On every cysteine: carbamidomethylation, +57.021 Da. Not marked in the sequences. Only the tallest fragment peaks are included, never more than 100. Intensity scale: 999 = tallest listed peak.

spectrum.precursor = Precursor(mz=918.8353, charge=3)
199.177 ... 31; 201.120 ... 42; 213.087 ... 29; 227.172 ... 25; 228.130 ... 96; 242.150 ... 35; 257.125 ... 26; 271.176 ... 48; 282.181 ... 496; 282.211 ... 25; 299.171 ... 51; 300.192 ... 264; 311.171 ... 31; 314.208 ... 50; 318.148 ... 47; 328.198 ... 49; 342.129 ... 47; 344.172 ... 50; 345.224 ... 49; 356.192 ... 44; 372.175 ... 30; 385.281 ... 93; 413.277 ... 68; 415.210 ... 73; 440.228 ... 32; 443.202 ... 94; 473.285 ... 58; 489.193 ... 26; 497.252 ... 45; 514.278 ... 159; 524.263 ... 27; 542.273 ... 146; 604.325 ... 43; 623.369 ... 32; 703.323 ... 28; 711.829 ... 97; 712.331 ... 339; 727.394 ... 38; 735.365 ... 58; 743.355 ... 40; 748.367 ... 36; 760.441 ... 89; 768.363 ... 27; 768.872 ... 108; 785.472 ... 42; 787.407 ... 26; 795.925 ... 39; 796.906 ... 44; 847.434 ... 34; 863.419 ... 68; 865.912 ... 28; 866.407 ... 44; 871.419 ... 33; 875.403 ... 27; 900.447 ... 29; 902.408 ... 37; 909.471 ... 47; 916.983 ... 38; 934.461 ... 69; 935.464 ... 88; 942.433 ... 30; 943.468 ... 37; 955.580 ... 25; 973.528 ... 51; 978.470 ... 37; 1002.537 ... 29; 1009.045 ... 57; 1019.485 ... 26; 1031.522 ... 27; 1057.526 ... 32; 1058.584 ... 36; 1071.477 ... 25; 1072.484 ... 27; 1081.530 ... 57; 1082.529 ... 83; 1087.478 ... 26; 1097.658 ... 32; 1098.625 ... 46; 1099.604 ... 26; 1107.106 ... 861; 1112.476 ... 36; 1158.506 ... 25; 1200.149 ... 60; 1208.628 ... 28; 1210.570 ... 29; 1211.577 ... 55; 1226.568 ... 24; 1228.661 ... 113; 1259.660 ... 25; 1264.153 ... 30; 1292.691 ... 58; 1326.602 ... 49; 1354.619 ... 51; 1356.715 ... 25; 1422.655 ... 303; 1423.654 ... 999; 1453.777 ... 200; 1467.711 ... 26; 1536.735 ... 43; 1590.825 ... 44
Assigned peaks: 473.285: y4+, 785.472: y7+ +QAL, 955.580: y9+ +AV, 1097.658: y11+ +AA, 1356.715: y14+ +GSD, 1453.777: y15+ +P, 727.394: y15++, 1590.825: y16+ +H, 795.925: y16++, 916.983: y18++ +LE, 973.528: y19++ +L, 1009.045: y20++ +A, 1058.584: y21++ +V, 1107.106: y22++ +P, 1200.149: y23++ +W, 1228.661: y24++ +G, 1292.691: y26++ +GA, 228.130: b3+ +VAG, 299.171: b4+ +A, 356.192: b5+ +G, 542.273: b6+ +W, 900.447: b19++, 787.407: y16-NH3++, 524.263: b6-H2O+, 271.176: a4+, 328.198: a5+, 514.278: a6+, 242.150: int. AAV, 257.125: int. AGAG, 440.228: int. GWPV
Proposed sequence: VAGAGWPVALLEHPGSDAAAVQALLQGR
P(correct): 90%
Calculated mass: 2753.4613 Da
Precursor error: +8.3 ppm
Intensity explained: 33%
Likely also present: VSLLPDEFAQMMQGIR, 2+, precursor 917.97. Ions: 300.192: b3+, 345.224: y3+, 413.277: b4+, 604.325: y5+, 735.365: y6+, 863.419: y7+, 934.461: y8+, 1081.530: y9+, 1210.570: y10+, 1422.655: y12+

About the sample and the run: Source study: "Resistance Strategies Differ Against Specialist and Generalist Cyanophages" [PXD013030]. Sample conditions: organism: Synechococcus; treatment: cyanophage infection. Proteins were subjected to digestion with trypsin. Spectra were recorded on Q Exactive using HCD fragmentation.